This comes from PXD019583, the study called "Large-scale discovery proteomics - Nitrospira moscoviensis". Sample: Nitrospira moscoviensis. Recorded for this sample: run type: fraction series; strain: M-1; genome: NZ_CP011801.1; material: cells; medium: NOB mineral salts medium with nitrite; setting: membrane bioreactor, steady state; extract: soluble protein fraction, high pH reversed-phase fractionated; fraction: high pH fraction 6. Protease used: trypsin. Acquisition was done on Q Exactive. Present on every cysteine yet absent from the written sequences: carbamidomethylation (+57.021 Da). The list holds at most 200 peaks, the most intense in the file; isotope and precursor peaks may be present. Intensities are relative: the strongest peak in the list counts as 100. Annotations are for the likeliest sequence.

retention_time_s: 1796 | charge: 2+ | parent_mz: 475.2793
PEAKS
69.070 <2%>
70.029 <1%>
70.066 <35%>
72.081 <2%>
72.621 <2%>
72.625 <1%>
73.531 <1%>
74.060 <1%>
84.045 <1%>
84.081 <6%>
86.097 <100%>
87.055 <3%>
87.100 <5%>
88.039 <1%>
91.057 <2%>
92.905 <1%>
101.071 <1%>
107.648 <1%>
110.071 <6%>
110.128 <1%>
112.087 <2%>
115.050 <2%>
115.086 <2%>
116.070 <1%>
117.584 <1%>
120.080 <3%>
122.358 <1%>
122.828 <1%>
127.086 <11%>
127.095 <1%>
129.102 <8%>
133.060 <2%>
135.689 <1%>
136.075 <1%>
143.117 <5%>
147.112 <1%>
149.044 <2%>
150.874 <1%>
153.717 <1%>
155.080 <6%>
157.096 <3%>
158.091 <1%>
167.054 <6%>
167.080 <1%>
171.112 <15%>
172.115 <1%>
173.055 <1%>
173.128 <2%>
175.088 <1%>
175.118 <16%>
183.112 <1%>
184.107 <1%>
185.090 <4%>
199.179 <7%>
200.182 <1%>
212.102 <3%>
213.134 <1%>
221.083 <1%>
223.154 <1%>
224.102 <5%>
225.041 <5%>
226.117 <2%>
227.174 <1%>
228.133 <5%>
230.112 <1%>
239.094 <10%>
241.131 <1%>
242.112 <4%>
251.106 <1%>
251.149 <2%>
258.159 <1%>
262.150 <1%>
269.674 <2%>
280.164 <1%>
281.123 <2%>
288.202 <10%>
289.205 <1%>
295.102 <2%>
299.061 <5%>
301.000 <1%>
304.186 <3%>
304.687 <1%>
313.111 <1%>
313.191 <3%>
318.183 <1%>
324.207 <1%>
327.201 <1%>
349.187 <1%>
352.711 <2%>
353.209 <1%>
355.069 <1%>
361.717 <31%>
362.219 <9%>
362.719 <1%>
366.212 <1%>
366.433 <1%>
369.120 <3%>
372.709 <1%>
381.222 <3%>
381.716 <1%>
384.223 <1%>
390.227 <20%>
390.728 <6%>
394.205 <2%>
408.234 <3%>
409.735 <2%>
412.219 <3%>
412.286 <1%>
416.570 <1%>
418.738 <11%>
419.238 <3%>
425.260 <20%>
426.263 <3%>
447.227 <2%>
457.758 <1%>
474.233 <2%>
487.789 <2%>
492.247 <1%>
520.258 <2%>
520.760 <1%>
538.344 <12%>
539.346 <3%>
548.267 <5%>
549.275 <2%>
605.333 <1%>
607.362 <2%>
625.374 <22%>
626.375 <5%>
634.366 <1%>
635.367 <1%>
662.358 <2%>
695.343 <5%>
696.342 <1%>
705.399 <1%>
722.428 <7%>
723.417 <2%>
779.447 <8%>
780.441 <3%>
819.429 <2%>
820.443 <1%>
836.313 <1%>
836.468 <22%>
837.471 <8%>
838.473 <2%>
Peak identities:
175.118 → y1 +R
288.202 → y2 +L
425.260 → y3 +H
538.344 → y4 +L
269.674 → y4²⁺
625.374 → y5 +S
313.191 → y5²⁺
722.428 → y6 +P
361.717 → y6²⁺
779.447 → y7 +G
390.227 → y7²⁺
836.468 → y8 +G
418.738 → y8²⁺
171.112 → b2 +LG
228.133 → b3 +G
412.219 → b5 +PS
662.358 → b7 +LH
158.091 → y1-NH3
408.234 → y3-NH3
607.362 → y5-H2O
304.186 → y5-H2O²⁺
705.399 → y6-NH3
352.711 → y6-H2O²⁺
381.222 → y7-H2O²⁺
381.716 → y7-NH3²⁺
409.735 → y8-H2O²⁺
394.205 → b5-H2O
143.117 → a2
384.223 → a5
634.366 → a7
87.055 → internal GG-CO
115.050 → internal GG
127.086 → internal GP-CO
155.080 → internal GP
157.096 → internal PS-CO
167.080 → internal PS-H2O
185.090 → internal PS
212.102 → internal GGP
223.154 → internal LH-CO
224.102 → internal GPS-H2O
242.112 → internal GPS
251.149 → internal LH
70.066 → immonium P
86.097 → immonium L/I
110.071 → immonium H
112.087 → immonium R-NH3
87.100 → immonium L/I+i
172.115 → b2+i
289.205 → y2+i
304.687 → y5-H2O²⁺+i
362.219 → y6²⁺+i
362.719 → y6²⁺+2i
390.728 → y7²⁺+i
419.238 → y8²⁺+i
426.263 → y3+i
539.346 → y4+i
626.375 → y5+i
837.471 → y8+i
838.473 → y8+2i
Call: LGGPSLHLR
Posterior probability: 99%
Alternatives: nothing close
Molecular formula: C42H72N14O11 | Monoisotopic mass: 948.5505 Da | Mass error: -6.8 ppm | Explained intensity: 75% | Cleavages seen: 8 of 8 | From protein: Putative NiFe hydrogenase large subunit (NITMOv2_1640, A0A088NAA0)